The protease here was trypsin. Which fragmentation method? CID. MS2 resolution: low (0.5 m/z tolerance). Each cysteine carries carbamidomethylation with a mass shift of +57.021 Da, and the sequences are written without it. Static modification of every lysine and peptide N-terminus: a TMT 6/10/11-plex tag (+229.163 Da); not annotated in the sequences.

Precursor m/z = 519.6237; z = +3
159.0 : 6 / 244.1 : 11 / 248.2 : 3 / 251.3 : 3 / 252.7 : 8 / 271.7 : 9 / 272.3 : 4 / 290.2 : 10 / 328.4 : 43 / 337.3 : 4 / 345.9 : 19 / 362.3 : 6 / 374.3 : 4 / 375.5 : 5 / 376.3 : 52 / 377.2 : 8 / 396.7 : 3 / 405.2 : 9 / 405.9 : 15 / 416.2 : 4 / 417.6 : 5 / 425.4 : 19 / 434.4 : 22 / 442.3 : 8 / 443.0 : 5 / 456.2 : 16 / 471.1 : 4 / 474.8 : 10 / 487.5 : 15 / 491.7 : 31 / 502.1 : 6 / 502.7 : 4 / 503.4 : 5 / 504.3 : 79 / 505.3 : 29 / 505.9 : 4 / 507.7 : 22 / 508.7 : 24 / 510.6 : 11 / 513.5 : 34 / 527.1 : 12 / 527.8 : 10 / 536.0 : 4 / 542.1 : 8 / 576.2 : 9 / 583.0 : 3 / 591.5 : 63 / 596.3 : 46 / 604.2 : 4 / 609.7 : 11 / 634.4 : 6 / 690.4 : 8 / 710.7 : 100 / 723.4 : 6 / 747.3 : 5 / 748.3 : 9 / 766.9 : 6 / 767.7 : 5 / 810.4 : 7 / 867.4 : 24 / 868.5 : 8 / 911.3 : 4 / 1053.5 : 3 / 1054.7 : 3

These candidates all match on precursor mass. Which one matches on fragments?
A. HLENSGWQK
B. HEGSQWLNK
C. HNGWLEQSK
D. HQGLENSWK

Best fit: A

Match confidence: near certain
Ion assignments:
y1 376.3
y2 504.3
y2^2+ 252.7
y3 690.4
y3^2+ 345.9
y4 747.3
y4^2+ 374.3
y6^2+ 474.8
y8^2+ 596.3
b4 723.4
b4^2+ 362.3
b5 810.4
b5^2+ 405.9
b6 867.4
b6^2+ 434.4
b7 1053.5
b7^2+ 527.1
b8^2+ 591.5
b6-H2O^2+ 425.4
precursor-H2O^3+ 513.5
imm(W) 159.0
y1 M+1 377.2
y2 M+1 505.3
b6 M+1 868.5